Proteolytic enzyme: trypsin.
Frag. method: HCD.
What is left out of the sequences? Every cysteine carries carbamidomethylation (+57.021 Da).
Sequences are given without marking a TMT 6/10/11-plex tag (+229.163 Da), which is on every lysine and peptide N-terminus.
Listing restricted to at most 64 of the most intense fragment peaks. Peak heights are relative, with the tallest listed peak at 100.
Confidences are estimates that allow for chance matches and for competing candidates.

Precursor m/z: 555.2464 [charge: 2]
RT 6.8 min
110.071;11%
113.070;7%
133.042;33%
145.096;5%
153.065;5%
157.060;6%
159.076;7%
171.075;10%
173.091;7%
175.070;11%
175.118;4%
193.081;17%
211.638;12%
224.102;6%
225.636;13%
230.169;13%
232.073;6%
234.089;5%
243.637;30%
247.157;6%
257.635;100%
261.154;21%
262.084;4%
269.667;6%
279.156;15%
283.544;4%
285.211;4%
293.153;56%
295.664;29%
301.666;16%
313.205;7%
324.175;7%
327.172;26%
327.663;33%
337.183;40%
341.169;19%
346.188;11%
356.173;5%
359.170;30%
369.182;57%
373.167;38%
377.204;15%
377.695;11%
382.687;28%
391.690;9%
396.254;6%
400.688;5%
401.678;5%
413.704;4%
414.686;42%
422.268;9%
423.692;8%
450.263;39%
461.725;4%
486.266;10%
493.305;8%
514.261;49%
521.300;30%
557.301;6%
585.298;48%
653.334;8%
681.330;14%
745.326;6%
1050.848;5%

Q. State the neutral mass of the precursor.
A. First m/z − 1.00728, then × 2: 1108.478 Da.

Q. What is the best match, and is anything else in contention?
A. M(+15.99)HACTASS [98%]

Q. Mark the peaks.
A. 110.071 immonium H, 133.042 immonium C(cam), 175.070 y_2-H2O, 193.081 y_2, 230.169 intact tag, 373.167 b_4++, 377.204 b_1, 414.686 b_5-H2O++, 423.692 b_5++, 450.263 b_2-CH4SO, 486.266 a_2, 514.261 b_2, 521.300 b_3-CH4SO, 557.301 a_3, 585.298 b_3, 681.330 b_4-CH4SO, 745.326 b_4

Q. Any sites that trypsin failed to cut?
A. Zero.

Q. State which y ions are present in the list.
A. y2.